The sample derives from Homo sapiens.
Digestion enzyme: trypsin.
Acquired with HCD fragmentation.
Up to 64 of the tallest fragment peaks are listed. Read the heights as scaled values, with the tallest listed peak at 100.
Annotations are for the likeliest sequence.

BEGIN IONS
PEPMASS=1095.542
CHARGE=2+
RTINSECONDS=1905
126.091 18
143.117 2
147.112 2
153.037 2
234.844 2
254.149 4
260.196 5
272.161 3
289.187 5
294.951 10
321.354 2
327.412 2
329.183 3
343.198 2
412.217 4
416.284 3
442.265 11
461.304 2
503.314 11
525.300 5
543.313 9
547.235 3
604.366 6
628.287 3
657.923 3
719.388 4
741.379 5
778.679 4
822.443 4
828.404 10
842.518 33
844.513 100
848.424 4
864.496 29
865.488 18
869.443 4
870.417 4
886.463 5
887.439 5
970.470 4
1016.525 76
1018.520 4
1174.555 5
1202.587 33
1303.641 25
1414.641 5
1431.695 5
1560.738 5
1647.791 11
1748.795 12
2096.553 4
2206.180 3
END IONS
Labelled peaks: 147.112 = y1, 260.196 = y2, 416.284 = y4, 442.265 = b4, 503.314 = y5, 525.300 = b5-H2O, 543.313 = b5, 604.366 = y6, 719.388 = y7, 741.379 = b7-H2O, 848.424 = y8, 869.443 = b8-H2O, 870.417 = b8-NH3, 887.439 = b8, 970.470 = b9-H2O, 1016.525 = y10, 1174.555 = b11, 1202.587 = y12, 1303.641 = y13, 1431.695 = y14, 1560.738 = y15, 1647.791 = y16, 1748.795 = y17
Top hit: (ac)-LSAKTSEQTGEPAEDTSGVIK
How sure: probable, 90%
Runners-up: LSAK(ac)TSEQTGEPAEDTSGVIK - outside chance, 5%
The site of the modification is ambiguous.
Molecular formula: C91H152N24O38
Protein: tRNA-dihydrouridine(20) synthase [NAD(P)+]-like (DUS2, Q9NX74)
Protein's organism: Homo sapiens
Measured neutral mass: 2189.069 Da
Order not shown by the fragments: L1-K4, G10-E11, P12-A13, G18-V19